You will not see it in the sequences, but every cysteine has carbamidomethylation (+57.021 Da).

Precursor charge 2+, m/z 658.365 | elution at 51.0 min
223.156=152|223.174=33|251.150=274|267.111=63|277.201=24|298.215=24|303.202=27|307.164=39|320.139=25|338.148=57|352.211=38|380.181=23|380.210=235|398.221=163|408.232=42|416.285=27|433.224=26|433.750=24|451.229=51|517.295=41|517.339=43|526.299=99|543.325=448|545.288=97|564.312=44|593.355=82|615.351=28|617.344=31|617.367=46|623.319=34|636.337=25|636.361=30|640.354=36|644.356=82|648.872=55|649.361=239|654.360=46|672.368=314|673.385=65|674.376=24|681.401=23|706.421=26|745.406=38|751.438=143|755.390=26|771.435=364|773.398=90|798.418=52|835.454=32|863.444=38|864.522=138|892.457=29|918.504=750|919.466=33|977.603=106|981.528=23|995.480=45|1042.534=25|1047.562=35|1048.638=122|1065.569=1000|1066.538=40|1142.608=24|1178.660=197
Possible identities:
* HLFFVEPTAVR - high, 99%
Chemical formula: C63H94N16O15 | Calculated mass: 1314.7085 Da | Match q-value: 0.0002 | Peptide ends: one end was not made by the enzyme | Order not shown by the fragments: P7-A9, V10-R11
Peak annotations:
223.156=152 = a2|223.174=33 = unknown|251.150=274 = b2|267.111=63 = unknown|277.201=24 = unknown|298.215=24 = unknown|303.202=27 = unknown|307.164=39 = unknown|320.139=25 = unknown|338.148=57 = unknown|352.211=38 = unknown|380.181=23 = unknown|380.210=235 = b3-H2O|398.221=163 = b3|408.232=42 = unknown|416.285=27 = unknown|433.224=26 = unknown|433.750=24 = unknown|451.229=51 = unknown|517.295=41 = a4|517.339=43 = unknown|526.299=99 = y5-NH3|543.325=448 = y5|545.288=97 = b4|564.312=44 = unknown|593.355=82 = unknown|615.351=28 = unknown|617.344=31 = unknown|617.367=46 = unknown|623.319=34 = unknown|636.337=25 = unknown|636.361=30 = unknown|640.354=36 = unknown|644.356=82 = b5|648.872=55 = unknown|649.361=239 = prec-H2O^2+|654.360=46 = y6-H2O|672.368=314 = y6|673.385=65 = unknown|674.376=24 = unknown|681.401=23 = unknown|706.421=26 = unknown|745.406=38 = a6|751.438=143 = unknown|755.390=26 = b6-H2O|771.435=364 = y7|773.398=90 = b6|798.418=52 = unknown|835.454=32 = unknown|863.444=38 = unknown|864.522=138 = unknown|892.457=29 = unknown|918.504=750 = y8|919.466=33 = unknown|977.603=106 = unknown|981.528=23 = unknown|995.480=45 = unknown|1042.534=25 = b9|1047.562=35 = y9-H2O|1048.638=122 = unknown|1065.569=1000 = y9|1066.538=40 = unknown|1142.608=24 = unknown|1178.660=197 = y10

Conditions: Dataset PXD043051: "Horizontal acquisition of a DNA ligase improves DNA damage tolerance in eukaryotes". Sample origin: Adineta vaga. Sample conditions: material: whole animal soluble protein extract. The proteins were cleaved with trypsin. Acquired on timsTOF Pro.